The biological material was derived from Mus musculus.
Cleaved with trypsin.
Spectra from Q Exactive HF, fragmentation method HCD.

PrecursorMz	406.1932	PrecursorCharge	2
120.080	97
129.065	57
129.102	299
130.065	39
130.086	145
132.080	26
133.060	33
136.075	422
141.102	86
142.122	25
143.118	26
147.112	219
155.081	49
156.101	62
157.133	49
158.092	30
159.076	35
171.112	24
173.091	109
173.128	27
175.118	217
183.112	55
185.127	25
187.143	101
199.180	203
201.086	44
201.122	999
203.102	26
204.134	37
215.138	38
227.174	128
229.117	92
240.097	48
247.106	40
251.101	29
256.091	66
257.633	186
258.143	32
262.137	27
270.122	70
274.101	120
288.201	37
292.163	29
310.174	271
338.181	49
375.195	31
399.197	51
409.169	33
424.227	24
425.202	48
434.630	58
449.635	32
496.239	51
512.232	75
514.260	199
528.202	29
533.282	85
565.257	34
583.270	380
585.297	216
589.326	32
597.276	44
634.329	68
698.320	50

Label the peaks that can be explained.
201.122 = a(2), 136.075 = Imm-Y, 583.270 = y(5), 129.102 = y(1)-H2O, 310.174 = y(2), 147.112 = y(1), 130.086 = y(1)-NH3, 274.101 = int ASD, 229.117 = b(2), 512.232 = y(4), 256.091 = int ASD-H2O, 157.133 = int IA-CO, 425.202 = y(3), 159.076 = int AS, 565.257 = y(5)-H2O, 292.163 = y(2)-H2O, 185.127 = int IA

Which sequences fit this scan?
  DIASDYK: 99%

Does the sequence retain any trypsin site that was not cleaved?
No.

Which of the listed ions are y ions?
y1, y2, y3, y4 and y5.